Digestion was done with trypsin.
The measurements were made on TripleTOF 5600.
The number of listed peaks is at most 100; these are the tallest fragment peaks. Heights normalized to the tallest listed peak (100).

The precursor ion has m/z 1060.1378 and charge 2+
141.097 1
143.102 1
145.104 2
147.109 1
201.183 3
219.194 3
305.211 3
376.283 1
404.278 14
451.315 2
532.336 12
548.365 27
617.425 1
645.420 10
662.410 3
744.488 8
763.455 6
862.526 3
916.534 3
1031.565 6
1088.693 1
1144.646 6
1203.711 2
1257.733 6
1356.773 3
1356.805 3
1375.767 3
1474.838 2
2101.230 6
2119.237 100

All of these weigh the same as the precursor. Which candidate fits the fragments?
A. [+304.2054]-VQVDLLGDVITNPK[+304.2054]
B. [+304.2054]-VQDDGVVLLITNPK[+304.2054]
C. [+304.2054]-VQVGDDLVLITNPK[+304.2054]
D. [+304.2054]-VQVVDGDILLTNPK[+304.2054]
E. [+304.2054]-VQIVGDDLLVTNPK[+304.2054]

Option E, [+304.2054]-VQIVGDDLLVTNPK[+304.2054].

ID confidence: 0.99
Fragment assignments: 451.32 y1; 548.37 y2; 662.41 y3; 763.46 y4; 862.53 y5; 1088.69 y7; 1203.71 y8; 1375.77 y10; 1474.84 y11; 404.28 b1; 532.34 b2; 645.42 b3; 744.49 b4; 916.53 b6; 1031.57 b7; 1144.65 b8; 1257.73 b9; 1356.81 b10; 376.28 a1; 617.43 a3; 2119.24 precursor; 305.21 cleaved tag